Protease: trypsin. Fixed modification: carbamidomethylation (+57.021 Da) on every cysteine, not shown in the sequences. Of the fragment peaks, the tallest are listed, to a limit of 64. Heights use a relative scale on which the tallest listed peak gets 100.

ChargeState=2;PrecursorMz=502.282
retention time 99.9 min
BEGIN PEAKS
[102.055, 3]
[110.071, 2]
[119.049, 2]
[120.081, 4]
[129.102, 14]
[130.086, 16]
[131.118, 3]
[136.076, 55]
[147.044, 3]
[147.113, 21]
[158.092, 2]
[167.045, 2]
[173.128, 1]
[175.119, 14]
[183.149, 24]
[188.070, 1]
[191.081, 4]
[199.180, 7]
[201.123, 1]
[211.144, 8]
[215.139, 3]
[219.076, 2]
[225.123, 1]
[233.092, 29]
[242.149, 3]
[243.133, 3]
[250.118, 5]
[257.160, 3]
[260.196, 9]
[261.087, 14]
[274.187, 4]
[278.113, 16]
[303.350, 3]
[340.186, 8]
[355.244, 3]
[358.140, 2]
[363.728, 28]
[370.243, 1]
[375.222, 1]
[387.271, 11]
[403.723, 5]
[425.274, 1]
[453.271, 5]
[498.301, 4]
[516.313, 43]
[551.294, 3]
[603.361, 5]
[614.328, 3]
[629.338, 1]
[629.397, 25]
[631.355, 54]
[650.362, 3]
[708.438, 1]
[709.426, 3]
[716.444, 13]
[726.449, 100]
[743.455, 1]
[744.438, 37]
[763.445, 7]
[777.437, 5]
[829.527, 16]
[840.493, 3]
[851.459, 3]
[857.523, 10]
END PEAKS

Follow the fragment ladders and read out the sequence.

Charge 2+ and m/z 502.282 put the neutral mass of the precursor at 1002.549 Da.

y series (read from the C-terminus; start 19.018, water plus a proton):
y1 175.119: +156.101 = R
y2 274.187: +99.068 = V
y3 387.271: +113.084 = L/I
y4 516.313: +129.042 = E
y5 629.397: +113.084 = L/I
y6 726.449: +97.052 = P
y7 840.493: +114.044 = N
Interval from the last y ion to the full peptide (MH+): 163.06 = Y

Record: peptide YNPIEIVR, matched; mass 1002.550 Da, calculated. The masses do not tell L from I, so that choice is not read from the ladders.

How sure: very high, 99%
Peak identities:
y1: 175.119
y2: 274.187
y3: 387.271
y4: 516.313
y5: 629.397
y6: 726.449
y6(2+): 363.728
y7: 840.493
b2: 278.113
y1-NH3: 158.092
y2-NH3: 257.160
y3-NH3: 370.243
y4-H2O: 498.301
y6-H2O: 708.438
y6-NH3: 709.426
b2-NH3: 261.087
b3-NH3: 358.140
a2: 250.118
int. PI-CO: 183.149
int. PI: 211.144
int. IE-CO: 215.139
int. IE-H2O: 225.123
int. IE: 243.133
int. PIE: 340.186
int. PIEI: 453.271
E immonium: 102.055
Y immonium: 136.076